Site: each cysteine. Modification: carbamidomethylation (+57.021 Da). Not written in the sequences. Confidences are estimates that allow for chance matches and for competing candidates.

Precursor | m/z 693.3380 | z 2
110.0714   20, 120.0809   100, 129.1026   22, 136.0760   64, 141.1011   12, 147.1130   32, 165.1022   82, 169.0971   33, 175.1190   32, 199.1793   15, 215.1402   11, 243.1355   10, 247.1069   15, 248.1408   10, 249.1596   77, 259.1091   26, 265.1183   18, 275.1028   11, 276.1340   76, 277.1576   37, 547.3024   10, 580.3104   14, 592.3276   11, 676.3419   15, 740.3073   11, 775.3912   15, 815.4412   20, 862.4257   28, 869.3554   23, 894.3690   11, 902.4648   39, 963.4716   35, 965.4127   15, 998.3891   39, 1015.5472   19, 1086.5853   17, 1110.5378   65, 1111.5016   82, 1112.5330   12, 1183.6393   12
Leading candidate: FQFTSNNADTIK
Chance of being right: 0.99
Chemical formula: C61H92N16O21
Precursor error: -0.6 ppm
Intensity explained: 35%
Precursor neutral mass: 1384.661 Da
Labelled peaks:
110.0714   20 [?], 120.0809   100 [immonium F], 129.1026   22 [y1-H2O], 136.0760   64 [?], 141.1011   12 [?], 147.1130   32 [y1], 165.1022   82 [?], 169.0971   33 [?], 175.1190   32 [?], 199.1793   15 [?], 215.1402   11 [?], 243.1355   10 [?], 247.1069   15 [?], 248.1408   10 [a2], 249.1596   77 [?], 259.1091   26 [b2-NH3], 265.1183   18 [?], 275.1028   11 [?], 276.1340   76 [b2], 277.1576   37 [?], 547.3024   10 [y5], 580.3104   14 [?], 592.3276   11 [?], 676.3419   15 [?], 740.3073   11 [?], 775.3912   15 [y7], 815.4412   20 [?], 862.4257   28 [y8], 869.3554   23 [?], 894.3690   11 [?], 902.4648   39 [?], 963.4716   35 [y9], 965.4127   15 [?], 998.3891   39 [?], 1015.5472   19 [?], 1086.5853   17 [?], 1110.5378   65 [y10], 1111.5016   82 [?], 1112.5330   12 [?], 1183.6393   12 [?]

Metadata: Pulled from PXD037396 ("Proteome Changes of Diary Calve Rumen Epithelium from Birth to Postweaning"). The sample was prepared from Bos taurus. Cleavage enzyme: trypsin. Fragment spectra were generated by HCD and measured on Q Exactive HF.